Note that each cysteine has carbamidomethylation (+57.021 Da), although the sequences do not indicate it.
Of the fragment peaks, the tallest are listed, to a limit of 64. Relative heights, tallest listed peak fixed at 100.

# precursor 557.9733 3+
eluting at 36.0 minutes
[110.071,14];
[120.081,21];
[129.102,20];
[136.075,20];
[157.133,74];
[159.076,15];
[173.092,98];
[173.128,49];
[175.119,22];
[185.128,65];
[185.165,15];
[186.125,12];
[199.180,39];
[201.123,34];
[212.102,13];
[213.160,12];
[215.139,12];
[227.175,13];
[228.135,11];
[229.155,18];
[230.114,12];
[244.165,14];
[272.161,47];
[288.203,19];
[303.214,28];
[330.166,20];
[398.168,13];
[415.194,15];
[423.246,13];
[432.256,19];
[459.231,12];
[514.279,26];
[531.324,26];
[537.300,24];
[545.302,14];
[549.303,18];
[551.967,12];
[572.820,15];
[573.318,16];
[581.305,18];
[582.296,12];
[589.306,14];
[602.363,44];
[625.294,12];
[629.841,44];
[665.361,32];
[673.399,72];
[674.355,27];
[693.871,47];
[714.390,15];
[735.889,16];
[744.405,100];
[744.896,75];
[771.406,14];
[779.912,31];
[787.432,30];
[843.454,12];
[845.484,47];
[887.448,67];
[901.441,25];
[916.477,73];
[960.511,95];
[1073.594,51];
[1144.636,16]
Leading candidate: LATGANALDTAKAVEAR
Reliability: 0.99
Modified residues: none
Share of listed intensity explained: 46%
Backbone bonds with an ion: 12 of 16
Fragment annotation:
173.092,int AT
960.511,y9
157.133,a2
673.399,y6
185.128,b2
1073.594,y10
693.871,y14^2
845.484,y8
629.841,y12^2
665.361,y13^2
779.912,y16^2
537.300,y10^2
175.119,y1
330.166,int LDT
581.305,b7-H2O
1144.636,y11
573.318,y11^2 isotope
572.820,y11^2
159.076,int TG
545.302,y5
771.406,y16-NH3^2
423.246,y8^2
212.102,int ATG-H2O
551.967,precursor-H2O^3
230.114,int ATG

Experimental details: Proteins were subjected to digestion with trypsin. The measurements used LTQ Orbitrap as the mass spectrometer and HCD for fragmentation.